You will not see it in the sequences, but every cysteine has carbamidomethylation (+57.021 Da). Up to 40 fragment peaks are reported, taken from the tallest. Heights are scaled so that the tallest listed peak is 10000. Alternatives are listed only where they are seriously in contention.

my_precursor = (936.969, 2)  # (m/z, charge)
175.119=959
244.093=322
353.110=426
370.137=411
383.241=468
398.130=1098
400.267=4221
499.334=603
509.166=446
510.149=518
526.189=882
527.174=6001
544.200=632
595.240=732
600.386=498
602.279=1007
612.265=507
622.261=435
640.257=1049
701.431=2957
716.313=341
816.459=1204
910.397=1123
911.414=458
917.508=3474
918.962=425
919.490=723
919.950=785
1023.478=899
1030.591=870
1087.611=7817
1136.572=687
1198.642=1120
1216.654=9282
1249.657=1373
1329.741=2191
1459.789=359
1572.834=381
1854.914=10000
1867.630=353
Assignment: QGDNEIEGLTDTTVPKR
Estimated confidence: confident
Modifications: none
Monoisotopic mass: 1871.9225 Da
Bond coverage: 12 of 16
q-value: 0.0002
Taxon: Candida albicans
Precursor neutral mass: 1871.923 Da
Stretches of unproven order: Q1-D3, N4-E5, P15-K16
Fragment assignments:
  1216.654 y(11)
  1087.611 y(10)
  527.174 b(5)-NH3
  400.267 y(3)
  917.508 y(8)
  701.431 y(6)
  1329.741 y(12)
  816.459 y(7)
  1198.642 y(11)-H2O
  398.130 b(4)-NH3
  640.257 b(6)-NH3
  175.119 y(1)
  526.189 b(5)-H2O
  1030.591 y(9)
  544.200 b(5)
  499.334 y(4)
  600.386 y(5)
  383.241 y(3)-NH3
  1572.834 y(14)
  244.093 int. NE
Probably mixed in: TSGNYVIIIGHNPDENK [z=2] - y(5) 602.279, y(8) 910.397, y(10) 1136.572, y(11) 1249.657

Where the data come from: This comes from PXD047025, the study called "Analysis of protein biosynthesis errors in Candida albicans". The sample derives from Candida albicans. Glass-bead lysis, then 12% SDS-PAGE with 8 gel fractions per lane and in-gel tryptic digestion. C18 nanoLC with a 92 min gradient on a Q Exactive, DDA top-10 HCD. Reinjections used exclusion lists of the most abundant peptides. Experimental condition: strain: T0; genotype: wild type; material: cells; medium: YPD; time: exponential phase (OD 1.0-1.5). The digest was prepared with trypsin. Instrument used: Q Exactive.